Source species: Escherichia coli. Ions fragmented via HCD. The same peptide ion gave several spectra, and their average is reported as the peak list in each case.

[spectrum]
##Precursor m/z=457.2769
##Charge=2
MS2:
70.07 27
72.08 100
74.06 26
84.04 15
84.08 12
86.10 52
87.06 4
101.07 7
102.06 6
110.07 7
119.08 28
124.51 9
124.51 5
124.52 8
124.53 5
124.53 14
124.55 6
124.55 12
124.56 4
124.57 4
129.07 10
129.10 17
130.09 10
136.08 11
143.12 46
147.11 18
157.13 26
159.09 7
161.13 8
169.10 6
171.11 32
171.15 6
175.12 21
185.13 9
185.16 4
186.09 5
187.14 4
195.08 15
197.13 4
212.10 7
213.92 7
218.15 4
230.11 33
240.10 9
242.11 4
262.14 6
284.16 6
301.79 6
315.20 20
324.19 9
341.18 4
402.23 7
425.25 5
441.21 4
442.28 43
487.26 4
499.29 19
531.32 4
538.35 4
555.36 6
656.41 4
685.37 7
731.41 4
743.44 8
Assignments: immonium P 70.07, immonium V 72.08, immonium T 74.06, immonium L/I 86.10, a2+ 143.12, int. PA 169.10, b2+ 171.11, y1+ 175.12, b4-H2O+ 341.18, y4-NH3+ 425.25, y4+ 442.28, y5+ 555.36, y6+ 656.41, y7+ 743.44
Peptide candidates:
  VASTLPAVR, probability 0.99
Chemical formula: C40H72N12O12
Matched intensity: 45%
Protein: Probable HTH-type transcriptional regulator LrhA (lrhA, P36771)
Protein's organism: Escherichia coli